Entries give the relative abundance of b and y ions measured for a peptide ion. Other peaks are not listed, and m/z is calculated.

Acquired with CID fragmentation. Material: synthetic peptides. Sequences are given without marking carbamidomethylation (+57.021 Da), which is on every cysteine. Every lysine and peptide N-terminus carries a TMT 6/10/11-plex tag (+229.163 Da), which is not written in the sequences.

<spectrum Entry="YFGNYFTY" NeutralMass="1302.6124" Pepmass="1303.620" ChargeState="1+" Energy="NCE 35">
<x>393.234 540.302 597.323 711.366 874.430 911.393 1021.498 1122.546</x>
<abundance>7 14 10 55 80 4 96 100</abundance>
<label>"b1" "b2" "b3" "b4" "b5" "y7" "b6" "b7"</label>
</spectrum>

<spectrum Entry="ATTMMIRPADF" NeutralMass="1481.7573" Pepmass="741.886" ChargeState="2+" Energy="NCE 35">
<x>301.207 402.255 449.203 503.303 517.788 601.833 605.304 634.343 659.346 718.388 765.384 849.429 878.468 980.469 1034.569 1081.517 1182.565</x>
<abundance>2 1 3 4 16 2 3 5 100 2 7 2 6 1 3 3 5</abundance>
<label>"b1" "b2" "y4" "b3" "b7^2" "b9^2" "y5" "b4" "b10^2" "y6" "b5" "y7" "b6" "y8" "b7" "y9" "y10"</label>
</spectrum>

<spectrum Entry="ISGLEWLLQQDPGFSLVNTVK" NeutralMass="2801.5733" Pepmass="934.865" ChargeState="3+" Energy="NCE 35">
<x>288.700 343.254 376.276 475.344 495.313 568.847 576.392 597.358 600.392 645.885 690.435 703.398 729.434 767.427 789.503 831.457 887.999 915.514 944.541 989.619 1028.598 1037.580 1102.102 1136.688 1141.682 1158.644 1187.154 1193.709 1230.670 1269.740 1290.762 1397.799 1405.789 1512.826 1533.847 1661.906</x>
<abundance>3 12 100 25 3 5 15 3 12 88 48 10 30 10 45 12 55 53 10 40 35 10 15 12 48 15 15 10 8 27 43 33 18 45 5 3</abundance>
<label>"y3^2" "b1" "y1" "y2" "y7^2" "y8^2" "y3" "y9^2" "b4" "y10^2" "y4" "y11^2" "b5" "y12^2" "y5" "y13^2" "y14^2" "b6" "y15^2" "y7" "b7" "y16^2" "y17^2" "y8" "b8" "y18^2" "y19^2" "y9" "y20^2" "b9" "y10" "b10" "y11" "b11" "y12" "y13"</label>
</spectrum>

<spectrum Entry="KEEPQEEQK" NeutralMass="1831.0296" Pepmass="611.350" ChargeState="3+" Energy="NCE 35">
<x>358.739 376.276 423.260 471.787 494.269 504.334 535.816 558.790 587.428 600.337 633.377 664.859 716.471 728.888 762.419 845.513 987.531</x>
<abundance>55 27 100 27 36 45 45 9 18 82 36 64 18 18 36 36 64</abundance>
<label>"b2^2" "y1" "b3^2" "b4^2" "y6^2" "y2" "b5^2" "y7^2" "b1" "b6^2" "y3" "b7^2" "b2" "b8^2" "y4" "b3" "y6"</label>
</spectrum>

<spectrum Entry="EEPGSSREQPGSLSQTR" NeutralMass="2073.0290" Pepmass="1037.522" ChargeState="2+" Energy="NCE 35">
<x>359.213 404.225 488.255 691.373 716.861 735.855 748.395 792.397 793.898 845.448 858.419 899.942 950.466 972.495 973.506 1101.537 1102.549 1229.596 1258.650 1326.649 1345.682 1470.702 1586.788 1715.831</x>
<abundance>7 2 14 4 4 2 5 3 100 21 38 8 14 6 55 15 10 3 1 1 2 1 12 1</abundance>
<label>"b1" "y3" "b2" "y6" "y13^2" "b12^2" "y7" "b13^2" "y15^2" "y8" "y16^2" "b15^2" "b16^2" "b7" "y9" "b8" "y10" "b9" "y11" "b10" "y12" "b12" "y15" "y16"</label>
</spectrum>

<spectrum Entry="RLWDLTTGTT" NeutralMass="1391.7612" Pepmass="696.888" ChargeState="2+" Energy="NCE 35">
<x>221.113 386.271 457.276 480.230 499.355 507.800 558.324 586.835 593.314 637.359 685.435 800.462 913.546 1014.593 1172.662 1273.710</x>
<abundance>4 7 13 7 13 17 7 39 20 100 11 67 13 11 9 2</abundance>
<label>"y2" "b1" "b5^2" "y5" "b2" "b6^2" "b7^2" "b8^2" "y6" "b9^2" "b3" "b4" "b5" "b6" "b8" "b9"</label>
</spectrum>